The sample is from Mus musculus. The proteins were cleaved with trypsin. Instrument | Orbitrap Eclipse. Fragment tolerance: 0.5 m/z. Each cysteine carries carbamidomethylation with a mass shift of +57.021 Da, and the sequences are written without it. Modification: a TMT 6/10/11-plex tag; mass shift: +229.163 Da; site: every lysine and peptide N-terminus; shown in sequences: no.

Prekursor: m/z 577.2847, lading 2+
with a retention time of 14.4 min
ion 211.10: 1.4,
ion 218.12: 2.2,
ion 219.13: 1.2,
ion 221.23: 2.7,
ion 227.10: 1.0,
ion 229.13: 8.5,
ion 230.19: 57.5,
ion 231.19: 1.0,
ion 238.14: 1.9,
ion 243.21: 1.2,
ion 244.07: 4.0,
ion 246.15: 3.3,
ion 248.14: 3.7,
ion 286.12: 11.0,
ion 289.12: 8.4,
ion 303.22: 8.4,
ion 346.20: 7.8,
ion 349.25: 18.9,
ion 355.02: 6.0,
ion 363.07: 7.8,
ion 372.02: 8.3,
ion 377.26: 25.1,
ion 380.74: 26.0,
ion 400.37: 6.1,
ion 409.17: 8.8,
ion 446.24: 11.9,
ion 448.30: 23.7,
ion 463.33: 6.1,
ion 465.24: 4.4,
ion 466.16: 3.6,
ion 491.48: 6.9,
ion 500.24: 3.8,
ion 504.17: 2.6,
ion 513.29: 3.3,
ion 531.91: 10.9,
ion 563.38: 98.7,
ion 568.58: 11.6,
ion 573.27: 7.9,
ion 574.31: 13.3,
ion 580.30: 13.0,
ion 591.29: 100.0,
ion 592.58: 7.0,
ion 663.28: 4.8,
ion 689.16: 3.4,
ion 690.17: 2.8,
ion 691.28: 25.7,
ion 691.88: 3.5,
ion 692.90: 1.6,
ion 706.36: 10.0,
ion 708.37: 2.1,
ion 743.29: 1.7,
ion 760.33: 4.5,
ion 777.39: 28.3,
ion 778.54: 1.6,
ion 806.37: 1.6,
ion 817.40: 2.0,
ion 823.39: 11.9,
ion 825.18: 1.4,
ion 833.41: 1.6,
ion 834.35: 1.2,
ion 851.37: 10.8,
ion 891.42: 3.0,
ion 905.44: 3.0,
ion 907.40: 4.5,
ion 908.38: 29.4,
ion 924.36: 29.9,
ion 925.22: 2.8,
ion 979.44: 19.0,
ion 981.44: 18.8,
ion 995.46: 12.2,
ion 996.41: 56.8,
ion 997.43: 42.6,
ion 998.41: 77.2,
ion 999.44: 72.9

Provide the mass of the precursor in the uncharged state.
In daltons, 1152.555, from (m/z − 1.00728) × 2.

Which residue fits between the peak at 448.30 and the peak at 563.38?
The gap equals 115.08 and corresponds to aspartate (D), which has a residue mass of 115.03.

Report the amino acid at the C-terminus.
Arginine, R.

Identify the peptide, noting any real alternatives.
FADQCGAR 0.99

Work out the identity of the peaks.
y_2 246.15
y_3 303.22
y_4 463.33
y_5 591.29
y_6 706.36
y_7 777.39
b_1 377.26
b_2 448.30
b_3 563.38
b_4 691.28
b_5 851.37
b_6 908.38
b_7 979.44
y_2-NH3 229.13
y_3-NH3 286.12
y_4-NH3 446.24
y_5-H2O 573.27
y_5-NH3 574.31
y_7-NH3 760.33
b_5-H2O 833.41
b_6-NH3 891.42
a_1 349.25
a_5 823.39
prec-H2O^2 568.58
y_7 isotope 778.54

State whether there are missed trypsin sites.
Zero missed sites.

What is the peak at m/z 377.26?
What appears at m/z 377.26 is b_1, namely the first residue (F), charge 1+.

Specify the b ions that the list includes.
b1, b2, b3, b4, b5, b6 and b7.

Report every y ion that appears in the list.
y2, y3, y4, y5, y6 and y7.